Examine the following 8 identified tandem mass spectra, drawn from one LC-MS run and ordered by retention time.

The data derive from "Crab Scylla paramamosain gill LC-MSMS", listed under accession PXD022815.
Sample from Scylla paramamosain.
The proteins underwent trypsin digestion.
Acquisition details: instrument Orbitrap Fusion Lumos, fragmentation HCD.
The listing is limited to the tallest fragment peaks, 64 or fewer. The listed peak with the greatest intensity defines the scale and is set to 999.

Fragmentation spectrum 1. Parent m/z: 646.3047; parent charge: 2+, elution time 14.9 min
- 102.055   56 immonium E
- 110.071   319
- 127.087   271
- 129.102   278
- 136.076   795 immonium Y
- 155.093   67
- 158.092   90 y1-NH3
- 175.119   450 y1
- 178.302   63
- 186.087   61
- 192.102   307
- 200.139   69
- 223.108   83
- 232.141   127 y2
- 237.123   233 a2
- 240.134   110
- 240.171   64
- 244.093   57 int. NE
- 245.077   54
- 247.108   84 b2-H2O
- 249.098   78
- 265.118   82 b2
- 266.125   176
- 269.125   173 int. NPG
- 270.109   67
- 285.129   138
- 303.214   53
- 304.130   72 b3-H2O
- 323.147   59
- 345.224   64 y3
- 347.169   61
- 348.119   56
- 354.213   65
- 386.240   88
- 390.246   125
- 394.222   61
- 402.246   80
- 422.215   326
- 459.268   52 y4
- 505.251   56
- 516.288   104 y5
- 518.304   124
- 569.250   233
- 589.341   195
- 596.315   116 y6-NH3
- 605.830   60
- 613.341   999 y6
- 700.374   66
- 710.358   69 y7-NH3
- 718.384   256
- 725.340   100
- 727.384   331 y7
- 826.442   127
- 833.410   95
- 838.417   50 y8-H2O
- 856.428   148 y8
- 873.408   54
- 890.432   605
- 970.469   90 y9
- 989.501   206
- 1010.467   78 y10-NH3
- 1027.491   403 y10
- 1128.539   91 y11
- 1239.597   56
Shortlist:
#1 YTGNENPGNIGR	99%
PTMs: none
Theoretical neutral mass: 1290.5953 Da
Bonds covered: 11 of 11
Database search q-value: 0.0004

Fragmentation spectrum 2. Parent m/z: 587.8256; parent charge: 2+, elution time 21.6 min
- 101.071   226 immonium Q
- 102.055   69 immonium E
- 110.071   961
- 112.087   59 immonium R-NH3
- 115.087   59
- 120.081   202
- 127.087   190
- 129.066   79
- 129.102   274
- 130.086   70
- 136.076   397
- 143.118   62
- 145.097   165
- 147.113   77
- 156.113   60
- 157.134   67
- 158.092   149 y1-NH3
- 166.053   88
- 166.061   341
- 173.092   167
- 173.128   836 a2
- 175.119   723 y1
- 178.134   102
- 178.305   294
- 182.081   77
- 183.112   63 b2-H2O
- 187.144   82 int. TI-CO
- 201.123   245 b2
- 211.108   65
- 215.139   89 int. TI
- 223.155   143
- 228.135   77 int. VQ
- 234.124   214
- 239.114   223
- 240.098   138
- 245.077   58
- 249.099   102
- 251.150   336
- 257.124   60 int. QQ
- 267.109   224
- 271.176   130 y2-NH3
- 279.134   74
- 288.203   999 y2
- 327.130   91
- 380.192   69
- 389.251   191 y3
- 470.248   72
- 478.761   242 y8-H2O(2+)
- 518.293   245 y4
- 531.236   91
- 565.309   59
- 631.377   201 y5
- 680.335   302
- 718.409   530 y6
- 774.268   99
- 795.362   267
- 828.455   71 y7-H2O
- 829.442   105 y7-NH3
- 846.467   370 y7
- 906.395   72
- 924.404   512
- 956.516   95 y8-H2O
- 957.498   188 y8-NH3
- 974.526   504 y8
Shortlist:
#1 TVQQSLETIR	99%
PTMs: none
Theoretical neutral mass: 1173.6354 Da
Bonds covered: 8 of 9
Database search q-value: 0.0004

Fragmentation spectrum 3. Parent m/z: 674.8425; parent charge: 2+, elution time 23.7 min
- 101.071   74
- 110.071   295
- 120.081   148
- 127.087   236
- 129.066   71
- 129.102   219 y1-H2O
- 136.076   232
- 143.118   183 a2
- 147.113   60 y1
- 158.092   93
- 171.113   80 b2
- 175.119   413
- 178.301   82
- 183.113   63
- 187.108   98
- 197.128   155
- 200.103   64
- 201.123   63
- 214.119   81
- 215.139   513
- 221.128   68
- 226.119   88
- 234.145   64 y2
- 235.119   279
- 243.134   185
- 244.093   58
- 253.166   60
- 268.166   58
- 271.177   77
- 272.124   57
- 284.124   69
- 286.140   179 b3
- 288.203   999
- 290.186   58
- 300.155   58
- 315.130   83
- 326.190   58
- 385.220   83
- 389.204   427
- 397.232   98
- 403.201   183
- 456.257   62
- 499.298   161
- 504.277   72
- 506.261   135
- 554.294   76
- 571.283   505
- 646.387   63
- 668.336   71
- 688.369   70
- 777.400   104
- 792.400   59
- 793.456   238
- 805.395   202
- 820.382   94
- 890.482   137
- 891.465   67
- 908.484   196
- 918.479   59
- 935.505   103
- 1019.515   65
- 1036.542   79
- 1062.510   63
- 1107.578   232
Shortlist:
#1 IGDVNVAEAM[+15.9949]VSK	90%
PTMs: oxidation on M10
Theoretical neutral mass: 1347.6704 Da
Bonds covered: 4 of 12
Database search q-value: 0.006

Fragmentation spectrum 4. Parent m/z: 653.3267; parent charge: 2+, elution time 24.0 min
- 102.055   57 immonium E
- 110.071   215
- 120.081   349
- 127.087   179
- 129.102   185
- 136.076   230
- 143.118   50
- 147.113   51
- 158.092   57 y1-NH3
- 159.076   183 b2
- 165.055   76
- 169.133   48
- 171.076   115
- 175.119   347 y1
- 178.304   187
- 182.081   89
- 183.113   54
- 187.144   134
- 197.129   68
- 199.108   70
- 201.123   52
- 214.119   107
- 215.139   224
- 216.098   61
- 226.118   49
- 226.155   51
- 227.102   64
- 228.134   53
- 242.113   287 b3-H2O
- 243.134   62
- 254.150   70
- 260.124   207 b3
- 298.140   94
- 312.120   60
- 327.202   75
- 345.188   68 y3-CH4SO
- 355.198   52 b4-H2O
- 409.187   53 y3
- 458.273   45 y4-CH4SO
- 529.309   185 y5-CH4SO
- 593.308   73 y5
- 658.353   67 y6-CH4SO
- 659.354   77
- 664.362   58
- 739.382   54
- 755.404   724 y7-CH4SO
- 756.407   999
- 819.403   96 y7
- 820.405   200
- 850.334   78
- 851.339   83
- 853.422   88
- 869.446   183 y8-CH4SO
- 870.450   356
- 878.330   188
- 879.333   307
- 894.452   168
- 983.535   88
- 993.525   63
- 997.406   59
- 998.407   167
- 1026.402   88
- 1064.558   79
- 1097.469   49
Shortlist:
#1 TGTLNPEALSM[+15.9949]R	90%
PTMs: oxidation on M11
Theoretical neutral mass: 1304.6395 Da
Bonds covered: 6 of 11
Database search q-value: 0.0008

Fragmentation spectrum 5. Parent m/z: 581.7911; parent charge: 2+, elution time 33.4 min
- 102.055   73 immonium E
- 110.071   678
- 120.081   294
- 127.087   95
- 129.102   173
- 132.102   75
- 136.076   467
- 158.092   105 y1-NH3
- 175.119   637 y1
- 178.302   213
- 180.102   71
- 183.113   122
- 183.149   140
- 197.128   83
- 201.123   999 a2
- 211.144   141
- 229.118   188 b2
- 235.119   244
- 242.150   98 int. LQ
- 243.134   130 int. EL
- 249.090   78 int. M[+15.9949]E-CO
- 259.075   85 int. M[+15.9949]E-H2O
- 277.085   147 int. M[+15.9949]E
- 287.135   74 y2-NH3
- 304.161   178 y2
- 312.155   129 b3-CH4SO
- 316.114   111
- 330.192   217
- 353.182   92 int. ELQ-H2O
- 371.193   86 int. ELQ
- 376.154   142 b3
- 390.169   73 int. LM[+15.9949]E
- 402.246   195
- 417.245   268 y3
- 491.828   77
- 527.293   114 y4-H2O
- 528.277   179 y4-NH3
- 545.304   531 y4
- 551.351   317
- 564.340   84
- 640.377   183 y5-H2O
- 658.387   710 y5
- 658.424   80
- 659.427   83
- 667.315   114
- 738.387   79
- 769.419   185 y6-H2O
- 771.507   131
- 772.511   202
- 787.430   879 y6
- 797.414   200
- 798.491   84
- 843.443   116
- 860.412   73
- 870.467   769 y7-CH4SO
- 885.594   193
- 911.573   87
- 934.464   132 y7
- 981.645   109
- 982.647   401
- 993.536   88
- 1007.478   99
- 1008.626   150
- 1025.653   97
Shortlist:
#1 DLM[+15.9949]ELQLER	99%
PTMs: oxidation on M3
Theoretical neutral mass: 1161.5700 Da
Bonds covered: 7 of 8
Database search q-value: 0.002

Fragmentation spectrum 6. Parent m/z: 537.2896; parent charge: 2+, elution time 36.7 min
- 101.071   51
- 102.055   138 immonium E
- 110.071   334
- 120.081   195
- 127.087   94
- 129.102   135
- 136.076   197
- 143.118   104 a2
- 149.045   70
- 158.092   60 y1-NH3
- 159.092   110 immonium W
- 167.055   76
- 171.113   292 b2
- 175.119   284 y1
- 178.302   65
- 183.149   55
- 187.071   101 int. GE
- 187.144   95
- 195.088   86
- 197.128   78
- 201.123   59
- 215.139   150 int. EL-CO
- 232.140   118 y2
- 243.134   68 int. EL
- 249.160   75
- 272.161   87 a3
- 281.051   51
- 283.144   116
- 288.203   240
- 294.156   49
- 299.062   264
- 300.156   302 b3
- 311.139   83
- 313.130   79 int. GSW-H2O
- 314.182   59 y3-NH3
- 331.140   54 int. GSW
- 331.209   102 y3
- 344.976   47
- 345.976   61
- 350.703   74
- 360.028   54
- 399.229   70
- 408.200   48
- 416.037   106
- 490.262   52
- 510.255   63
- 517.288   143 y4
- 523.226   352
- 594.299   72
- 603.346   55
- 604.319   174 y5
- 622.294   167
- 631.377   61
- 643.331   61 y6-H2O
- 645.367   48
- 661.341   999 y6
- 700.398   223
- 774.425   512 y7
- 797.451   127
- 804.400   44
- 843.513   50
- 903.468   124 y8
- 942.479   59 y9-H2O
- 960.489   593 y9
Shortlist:
#1 LGELGSWVGR	99%
PTMs: none
Theoretical neutral mass: 1072.5665 Da
Bonds covered: 9 of 9
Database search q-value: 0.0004

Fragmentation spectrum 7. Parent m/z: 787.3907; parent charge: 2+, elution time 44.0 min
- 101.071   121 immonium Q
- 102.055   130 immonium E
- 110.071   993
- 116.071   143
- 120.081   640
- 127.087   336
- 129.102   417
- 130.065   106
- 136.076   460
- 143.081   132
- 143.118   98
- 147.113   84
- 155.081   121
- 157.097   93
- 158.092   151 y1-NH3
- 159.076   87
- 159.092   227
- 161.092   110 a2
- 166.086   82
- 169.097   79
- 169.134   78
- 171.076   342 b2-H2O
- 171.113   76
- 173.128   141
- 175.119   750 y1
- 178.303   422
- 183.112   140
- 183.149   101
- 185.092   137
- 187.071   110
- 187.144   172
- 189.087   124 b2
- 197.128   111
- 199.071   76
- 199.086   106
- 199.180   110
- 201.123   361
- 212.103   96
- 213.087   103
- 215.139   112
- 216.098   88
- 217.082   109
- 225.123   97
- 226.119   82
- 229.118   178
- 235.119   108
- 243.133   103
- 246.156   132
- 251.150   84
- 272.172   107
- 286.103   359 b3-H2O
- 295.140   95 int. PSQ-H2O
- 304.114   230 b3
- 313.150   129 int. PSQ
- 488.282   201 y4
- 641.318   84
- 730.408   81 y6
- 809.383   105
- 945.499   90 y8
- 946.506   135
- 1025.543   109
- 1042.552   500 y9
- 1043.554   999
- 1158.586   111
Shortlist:
#1 STDLDPSQLEALER	99%
PTMs: none
Theoretical neutral mass: 1572.7631 Da
Bonds covered: 7 of 13
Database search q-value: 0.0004

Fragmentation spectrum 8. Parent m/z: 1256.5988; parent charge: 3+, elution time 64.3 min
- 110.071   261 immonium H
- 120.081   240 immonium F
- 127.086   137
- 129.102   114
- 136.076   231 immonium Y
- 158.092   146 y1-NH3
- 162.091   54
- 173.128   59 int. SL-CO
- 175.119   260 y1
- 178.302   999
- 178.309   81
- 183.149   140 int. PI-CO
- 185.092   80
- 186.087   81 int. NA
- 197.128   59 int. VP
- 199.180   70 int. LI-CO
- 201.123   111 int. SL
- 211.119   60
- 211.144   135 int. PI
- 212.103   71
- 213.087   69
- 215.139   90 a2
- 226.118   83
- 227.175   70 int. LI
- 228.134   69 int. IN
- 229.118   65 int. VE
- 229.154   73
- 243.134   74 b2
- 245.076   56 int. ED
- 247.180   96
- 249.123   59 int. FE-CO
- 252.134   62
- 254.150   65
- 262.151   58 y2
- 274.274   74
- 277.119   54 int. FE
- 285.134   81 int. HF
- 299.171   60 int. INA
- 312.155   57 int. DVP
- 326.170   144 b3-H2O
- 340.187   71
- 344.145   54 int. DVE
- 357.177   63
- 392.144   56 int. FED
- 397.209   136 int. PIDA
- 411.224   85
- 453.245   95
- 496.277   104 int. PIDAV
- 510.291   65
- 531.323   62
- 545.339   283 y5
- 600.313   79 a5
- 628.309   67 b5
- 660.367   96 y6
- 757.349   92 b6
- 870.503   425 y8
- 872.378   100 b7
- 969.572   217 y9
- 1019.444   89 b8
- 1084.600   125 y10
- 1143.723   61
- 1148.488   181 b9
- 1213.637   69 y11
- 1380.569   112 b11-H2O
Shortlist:
#1 LETHFEDFEYSLINAVDDTTDVEDVPIDAVISR	90%
PTMs: none
Theoretical neutral mass: 3766.7738 Da
Bonds covered: 14 of 32
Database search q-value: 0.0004